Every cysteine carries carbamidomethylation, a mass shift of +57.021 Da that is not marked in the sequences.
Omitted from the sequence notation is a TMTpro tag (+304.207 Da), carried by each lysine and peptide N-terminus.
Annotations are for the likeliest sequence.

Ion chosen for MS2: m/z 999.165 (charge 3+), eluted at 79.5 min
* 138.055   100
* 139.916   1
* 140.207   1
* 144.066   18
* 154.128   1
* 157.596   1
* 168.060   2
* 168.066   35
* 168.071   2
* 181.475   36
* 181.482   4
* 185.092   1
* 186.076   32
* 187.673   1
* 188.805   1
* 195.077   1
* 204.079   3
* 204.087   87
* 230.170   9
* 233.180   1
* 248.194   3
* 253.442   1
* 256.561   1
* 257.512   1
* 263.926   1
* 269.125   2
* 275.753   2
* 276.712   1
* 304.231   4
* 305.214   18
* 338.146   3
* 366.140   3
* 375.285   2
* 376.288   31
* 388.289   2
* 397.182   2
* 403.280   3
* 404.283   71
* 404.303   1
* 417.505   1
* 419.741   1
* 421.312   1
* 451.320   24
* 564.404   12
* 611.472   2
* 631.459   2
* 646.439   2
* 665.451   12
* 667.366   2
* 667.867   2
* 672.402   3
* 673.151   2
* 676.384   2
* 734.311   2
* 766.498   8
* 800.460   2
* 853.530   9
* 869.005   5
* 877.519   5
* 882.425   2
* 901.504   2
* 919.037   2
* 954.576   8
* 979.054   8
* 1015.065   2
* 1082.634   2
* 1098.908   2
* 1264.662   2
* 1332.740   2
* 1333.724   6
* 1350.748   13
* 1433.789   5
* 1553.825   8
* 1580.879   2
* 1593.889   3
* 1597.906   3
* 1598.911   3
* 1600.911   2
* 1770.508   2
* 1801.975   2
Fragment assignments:
y1 +K	451.320
y2 +L	564.404
y3 +T	665.451
y4 +T	766.498
y5 +S	853.530
y6 +T	954.576
y7 +Q	1082.634
y10 +PGN	1350.748
b1 +V	404.283
b4 +PGN	672.402
b5 +Q	800.460
b6 +T	901.504
y10-H2O	1332.740
y10-NH3	1333.724
y10-NH3++	667.366
a1	376.288
ox HexNAc fragment	138.055
ox HexNAc fragment	144.066
ox HexNAc-2H2O	168.066
ox HexNAc-H2O	186.076
ox HexNAc	204.087
ox HexHexNAc	366.140
Y0++	877.519
Y1++	979.054
internal PGN	269.125
internal PGNQ	397.182
intact tag	305.214
y10-NH3++ isotope	667.867
What it could be:
#1 VPGNQTSTTLK with an N-glycan of about 1241 Da, composition not settled (very likely)

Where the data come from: Species listed for the study: Homo sapiens and Mus musculus. Conditions of this sample: run type: fraction series; material: hippocampus; tmt channels: wild type and Crbn knockout mice (4 each); fraction: 10. Cleaved with trypsin. Note that the data were acquired on Orbitrap Eclipse with HCD fragmentation.